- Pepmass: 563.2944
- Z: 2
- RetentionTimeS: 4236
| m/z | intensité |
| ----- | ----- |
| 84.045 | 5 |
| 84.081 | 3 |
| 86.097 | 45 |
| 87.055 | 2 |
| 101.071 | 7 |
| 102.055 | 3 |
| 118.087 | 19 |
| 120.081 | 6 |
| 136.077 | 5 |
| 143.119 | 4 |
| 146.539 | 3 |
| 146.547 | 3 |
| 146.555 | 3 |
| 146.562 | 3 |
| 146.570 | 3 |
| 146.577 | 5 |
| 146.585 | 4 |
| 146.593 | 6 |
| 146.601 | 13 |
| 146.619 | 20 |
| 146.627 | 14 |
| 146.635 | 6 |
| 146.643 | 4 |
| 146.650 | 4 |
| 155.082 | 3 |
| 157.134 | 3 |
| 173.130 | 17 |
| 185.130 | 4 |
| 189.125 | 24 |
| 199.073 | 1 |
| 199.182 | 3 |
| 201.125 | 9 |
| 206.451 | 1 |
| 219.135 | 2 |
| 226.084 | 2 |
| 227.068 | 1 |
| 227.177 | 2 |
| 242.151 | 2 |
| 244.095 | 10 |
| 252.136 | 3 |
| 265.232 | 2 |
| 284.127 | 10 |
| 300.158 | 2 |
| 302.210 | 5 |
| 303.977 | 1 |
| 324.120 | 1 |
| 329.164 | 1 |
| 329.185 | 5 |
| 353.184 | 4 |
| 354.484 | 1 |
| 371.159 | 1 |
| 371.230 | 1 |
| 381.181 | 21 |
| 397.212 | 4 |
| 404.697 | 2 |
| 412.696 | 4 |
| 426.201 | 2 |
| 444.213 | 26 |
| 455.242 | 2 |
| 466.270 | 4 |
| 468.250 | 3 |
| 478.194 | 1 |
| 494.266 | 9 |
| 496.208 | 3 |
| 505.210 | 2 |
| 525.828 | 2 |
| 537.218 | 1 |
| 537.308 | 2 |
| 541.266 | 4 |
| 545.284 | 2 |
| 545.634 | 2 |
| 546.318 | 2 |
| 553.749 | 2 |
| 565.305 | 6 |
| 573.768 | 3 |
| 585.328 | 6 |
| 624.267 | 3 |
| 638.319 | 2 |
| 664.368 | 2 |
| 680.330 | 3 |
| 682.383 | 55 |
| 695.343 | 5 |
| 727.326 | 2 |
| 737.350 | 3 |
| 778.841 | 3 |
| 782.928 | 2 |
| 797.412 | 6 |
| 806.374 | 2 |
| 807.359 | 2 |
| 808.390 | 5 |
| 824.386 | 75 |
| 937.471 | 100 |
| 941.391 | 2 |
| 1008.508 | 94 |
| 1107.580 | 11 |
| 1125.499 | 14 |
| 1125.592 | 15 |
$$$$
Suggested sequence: SLQDPPGELAV
Reliability: 99%
Next best: none
PTMs: none
Mass error: +2.6 ppm
Share of listed intensity explained: 74%
Backbone bonds with an ion: 9 of 10
Taxon: Homo sapiens
Fragment ions:
118.09,y1
189.13,y2
302.21,y3
585.33,y6
682.38,y7
797.41,y8
201.13,b2
329.19,b3
444.21,b4
541.27,b5
638.32,b6
695.34,b7
824.39,b8
937.47,b9
1008.51,b10
664.37,y7-18
426.20,b4-18
806.37,b8-18
807.36,b8-17
173.13,a2
1125.59,p
155.08,internal PG
157.13,internal LA-28
185.13,internal LA
242.15,internal LQ
244.10,internal QD
252.14,internal PPG
284.13,internal PGE
300.16,internal GEL
381.18,internal PPGE
397.21,internal PGEL
468.25,internal PGELA
494.27,internal PPGEL
565.31,internal PPGELA
84.05,immonium E-18
86.10,immonium L/I
101.07,immonium Q
102.06,immonium E

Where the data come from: The sample originates from Homo sapiens. The sample: run type: fraction series; strain: SK-N-MC expressing HLA-A*02:01; material: cells; health: Ewing sarcoma; treatment: untreated; extract: HLA class I peptides (bb7.2 immunoprecipitation); fraction: 9. The peptides went into the measurement without being digested by a protease. Acquisition instrument: Orbitrap Fusion.